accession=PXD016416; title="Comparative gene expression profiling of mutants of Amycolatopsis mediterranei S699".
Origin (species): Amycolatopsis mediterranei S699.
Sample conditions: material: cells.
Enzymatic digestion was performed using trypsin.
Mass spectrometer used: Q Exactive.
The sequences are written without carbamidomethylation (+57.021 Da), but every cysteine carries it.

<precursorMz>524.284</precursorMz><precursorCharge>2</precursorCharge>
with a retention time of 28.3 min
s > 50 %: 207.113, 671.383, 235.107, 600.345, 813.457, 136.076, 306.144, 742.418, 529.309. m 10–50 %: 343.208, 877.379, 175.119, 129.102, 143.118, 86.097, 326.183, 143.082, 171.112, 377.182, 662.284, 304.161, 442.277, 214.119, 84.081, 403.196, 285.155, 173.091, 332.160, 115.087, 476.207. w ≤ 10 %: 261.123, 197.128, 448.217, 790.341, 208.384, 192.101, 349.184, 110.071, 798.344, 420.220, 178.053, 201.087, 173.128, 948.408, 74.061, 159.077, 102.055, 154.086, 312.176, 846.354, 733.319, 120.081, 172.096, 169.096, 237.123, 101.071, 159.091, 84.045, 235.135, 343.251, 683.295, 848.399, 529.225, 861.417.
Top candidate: AYAAAASVPAR
P(correct): 99%
Elemental formula: C46H74N14O14; Calculated monoisotopic mass: 1046.5509 Da; Bonds covered: 8 of 10; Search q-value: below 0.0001; Source protein: Protein-export membrane protein SecF (secF, A0A9R0UAL1); Protein positions: 382-392; Precursor neutral mass: 1046.553 Da; Residues the ladder does not order: A1-Y2, P9-A10
Peak annotations:
  115.087 AA-CO internal
  136.076 Imm-Y
  143.082 AA internal
  159.077 AS internal
  169.096 PA internal
  175.119 y1
  197.128 VP internal
  207.113 a2
  214.119 AAA internal
  235.107 b2
  285.155 AAAA internal
  306.144 b3
  326.183 y3-NH3
  343.208 y3
  349.184 a4
  377.182 b4
  442.277 y4
  448.217 b5
  529.309 y5
  600.345 y6
  671.383 y7
  742.418 y8
  813.457 y9